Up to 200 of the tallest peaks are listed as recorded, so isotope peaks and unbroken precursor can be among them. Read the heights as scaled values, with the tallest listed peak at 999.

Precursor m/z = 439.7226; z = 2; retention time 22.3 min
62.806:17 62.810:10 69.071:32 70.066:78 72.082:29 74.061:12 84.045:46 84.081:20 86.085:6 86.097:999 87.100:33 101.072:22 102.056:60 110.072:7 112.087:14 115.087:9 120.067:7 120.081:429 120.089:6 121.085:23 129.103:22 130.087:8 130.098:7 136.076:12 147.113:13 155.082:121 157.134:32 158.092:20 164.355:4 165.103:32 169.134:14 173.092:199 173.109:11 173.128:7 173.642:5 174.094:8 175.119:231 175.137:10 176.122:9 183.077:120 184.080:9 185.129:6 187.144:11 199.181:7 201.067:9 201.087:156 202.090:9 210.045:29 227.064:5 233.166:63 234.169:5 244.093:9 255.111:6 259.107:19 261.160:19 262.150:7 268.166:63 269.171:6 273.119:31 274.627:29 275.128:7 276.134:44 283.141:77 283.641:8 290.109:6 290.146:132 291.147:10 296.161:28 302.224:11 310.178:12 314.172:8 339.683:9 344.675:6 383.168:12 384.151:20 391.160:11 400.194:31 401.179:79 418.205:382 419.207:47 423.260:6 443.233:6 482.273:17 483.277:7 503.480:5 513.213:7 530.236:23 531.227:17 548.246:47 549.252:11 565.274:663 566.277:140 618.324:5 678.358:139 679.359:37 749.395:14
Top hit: EAIFQDR (0.99)
Modified residues: none
Calculated monoisotopic mass: 877.4294 Da
Precursor mass error: +1.4 ppm
Share of listed intensity explained: 85%
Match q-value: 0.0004
Fragment annotation: 84.045 = imm E-18, 86.097 = imm L/I, 87.100 = imm L/I isotope, 101.072 = imm Q, 102.056 = a1, 112.087 = imm R-17, 120.081 = imm F, 121.085 = imm F isotope, 157.134 = AI-28 internal, 158.092 = y1-17, 173.092 = a2, 175.119 = y1, 176.122 = y1 isotope, 183.077 = b2-18, 184.080 = b2-18 isotope, 185.129 = AI internal, 201.087 = b2, 202.090 = b2 isotope, 233.166 = IF-28 internal, 234.169 = IF-28 internal isotope, 244.093 = QD internal, 261.160 = IF internal, 273.119 = y2-17, 274.627 = y4-17^2+, 275.128 = y4-17^2+ isotope, 276.134 = FQ internal, 283.141 = y4^2+, 283.641 = y4^2+ isotope, 290.146 = y2, 291.147 = y2 isotope, 296.161 = b3-18, 314.172 = b3, 339.683 = y5^2+, 391.160 = FQD internal, 400.194 = y3-18, 401.179 = y3-17, 418.205 = y3, 419.207 = y3 isotope, 443.233 = b4-18, 548.246 = y4-17, 549.252 = y4-17 isotope, 565.274 = y4, 566.277 = y4 isotope, 678.358 = y5, 679.359 = y5 isotope, 749.395 = y6

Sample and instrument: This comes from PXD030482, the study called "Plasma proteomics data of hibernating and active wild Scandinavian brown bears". The sample was sourced from Ursus arctos arctos. Enzyme used for proteolysis: trypsin. Spectra were acquired by HCD fragmentation; the instrument was Q Exactive HF.